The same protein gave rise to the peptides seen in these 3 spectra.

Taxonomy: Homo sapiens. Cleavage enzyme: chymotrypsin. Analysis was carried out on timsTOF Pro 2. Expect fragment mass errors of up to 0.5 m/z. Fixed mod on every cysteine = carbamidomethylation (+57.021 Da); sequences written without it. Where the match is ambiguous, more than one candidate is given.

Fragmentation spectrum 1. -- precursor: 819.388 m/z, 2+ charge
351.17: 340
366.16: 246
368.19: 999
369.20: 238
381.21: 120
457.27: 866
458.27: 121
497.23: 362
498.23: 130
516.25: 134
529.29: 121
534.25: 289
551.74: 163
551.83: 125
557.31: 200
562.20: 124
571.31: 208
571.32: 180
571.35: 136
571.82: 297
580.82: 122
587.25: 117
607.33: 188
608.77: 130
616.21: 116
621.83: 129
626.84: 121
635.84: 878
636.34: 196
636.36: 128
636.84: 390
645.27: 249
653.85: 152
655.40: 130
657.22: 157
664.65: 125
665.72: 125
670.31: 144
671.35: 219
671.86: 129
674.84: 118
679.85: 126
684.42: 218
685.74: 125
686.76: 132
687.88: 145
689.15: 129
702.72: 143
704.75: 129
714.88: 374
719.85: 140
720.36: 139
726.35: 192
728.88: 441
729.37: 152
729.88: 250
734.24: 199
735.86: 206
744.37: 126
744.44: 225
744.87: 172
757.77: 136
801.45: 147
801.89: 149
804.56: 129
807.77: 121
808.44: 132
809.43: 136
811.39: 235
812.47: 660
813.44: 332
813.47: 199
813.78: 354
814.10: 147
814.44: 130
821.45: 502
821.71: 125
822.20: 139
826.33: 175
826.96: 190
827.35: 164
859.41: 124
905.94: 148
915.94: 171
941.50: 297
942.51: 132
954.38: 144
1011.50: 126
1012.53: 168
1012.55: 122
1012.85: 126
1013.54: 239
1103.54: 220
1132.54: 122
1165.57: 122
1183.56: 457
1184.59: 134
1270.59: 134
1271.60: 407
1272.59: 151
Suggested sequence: SVAAKNLQEAEEWY, probability 99%
Explained peaks: 368.19 is y2, 497.23 is y3, 826.33 is y6, 954.38 is y7, 457.27 is b5, 571.31 is b6, 684.42 is b7, 812.47 is b8, 941.50 is b9, 1012.53 is b10, 1270.59 is b12, 635.84 is b12++, 728.88 is b13++, 369.20 is y2 isotope, 458.27 is b5 isotope, 498.23 is y3 isotope, 813.44 is b8 isotope, 942.51 is b9 isotope

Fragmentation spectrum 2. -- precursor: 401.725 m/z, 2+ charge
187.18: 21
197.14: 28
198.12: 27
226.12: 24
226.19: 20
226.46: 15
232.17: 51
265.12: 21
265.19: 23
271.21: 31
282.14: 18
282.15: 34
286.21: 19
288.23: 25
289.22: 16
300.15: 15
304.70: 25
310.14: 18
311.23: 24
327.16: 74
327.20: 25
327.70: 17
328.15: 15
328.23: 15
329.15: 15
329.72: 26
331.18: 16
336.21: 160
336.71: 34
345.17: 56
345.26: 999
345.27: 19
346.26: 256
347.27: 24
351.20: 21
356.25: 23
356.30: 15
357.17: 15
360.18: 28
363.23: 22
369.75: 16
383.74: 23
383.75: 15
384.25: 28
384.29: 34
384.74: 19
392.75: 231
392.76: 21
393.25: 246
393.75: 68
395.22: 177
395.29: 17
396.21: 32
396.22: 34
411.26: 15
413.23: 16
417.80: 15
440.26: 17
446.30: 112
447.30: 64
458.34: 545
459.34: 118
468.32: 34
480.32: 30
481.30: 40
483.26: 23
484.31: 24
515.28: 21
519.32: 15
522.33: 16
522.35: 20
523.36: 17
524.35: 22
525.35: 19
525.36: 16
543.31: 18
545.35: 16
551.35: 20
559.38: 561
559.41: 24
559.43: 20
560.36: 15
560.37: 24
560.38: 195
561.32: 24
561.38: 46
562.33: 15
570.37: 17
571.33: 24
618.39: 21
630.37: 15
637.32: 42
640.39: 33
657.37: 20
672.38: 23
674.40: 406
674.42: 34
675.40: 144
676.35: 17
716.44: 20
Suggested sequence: QDTIGRL, probability 99%
Explained peaks: 288.23 is y2, 345.26 is y3, 458.34 is y4, 559.38 is y5, 674.40 is y6, 515.28 is b5, 336.21 is b6++, 226.12 is b2-H2O, 392.75 is precursor-H2O++, 459.34 is y4 isotope

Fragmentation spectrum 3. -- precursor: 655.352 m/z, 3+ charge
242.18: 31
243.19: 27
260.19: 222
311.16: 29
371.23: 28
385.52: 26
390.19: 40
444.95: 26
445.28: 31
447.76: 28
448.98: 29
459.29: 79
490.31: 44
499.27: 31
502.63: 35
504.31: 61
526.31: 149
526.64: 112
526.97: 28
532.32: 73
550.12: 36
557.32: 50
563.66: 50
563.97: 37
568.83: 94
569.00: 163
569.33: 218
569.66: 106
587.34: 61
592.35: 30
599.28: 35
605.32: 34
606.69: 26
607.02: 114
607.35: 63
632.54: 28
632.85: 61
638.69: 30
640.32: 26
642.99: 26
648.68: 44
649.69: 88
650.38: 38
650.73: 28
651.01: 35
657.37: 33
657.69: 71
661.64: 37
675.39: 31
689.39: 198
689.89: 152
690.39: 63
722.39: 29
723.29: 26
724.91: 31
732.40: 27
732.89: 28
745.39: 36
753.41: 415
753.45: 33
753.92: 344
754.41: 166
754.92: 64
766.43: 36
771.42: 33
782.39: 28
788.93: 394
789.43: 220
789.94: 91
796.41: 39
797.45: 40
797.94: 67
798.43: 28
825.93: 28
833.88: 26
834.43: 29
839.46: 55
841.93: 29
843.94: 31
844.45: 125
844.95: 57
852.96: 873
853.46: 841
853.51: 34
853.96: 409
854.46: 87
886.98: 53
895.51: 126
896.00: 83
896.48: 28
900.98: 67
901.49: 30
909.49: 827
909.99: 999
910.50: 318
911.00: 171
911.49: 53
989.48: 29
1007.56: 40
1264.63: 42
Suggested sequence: KKLHEEEIQELQAQIQ, probability 99%
Explained peaks: 260.19 is y2, 459.29 is y4, 587.34 is y5, 797.94 is y13++, 1007.56 is b8, 1264.63 is b10, 689.39 is b11++, 753.41 is b12++, 788.93 is b13++, 526.31 is b13+++, 852.96 is b14++, 909.49 is b15++, 569.33 is y5-H2O or b14+++, 649.69 is precursor-H2O+++

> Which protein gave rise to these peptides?
Vimentin (VIM, P08670).

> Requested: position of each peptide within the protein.
KKLHEEEIQELQAQIQ (235-250), SVAAKNLQEAEEWY (278-291), QDTIGRL (359-365).

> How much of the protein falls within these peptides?
The peptides cover 37 of the 466 residues, i.e. 8%.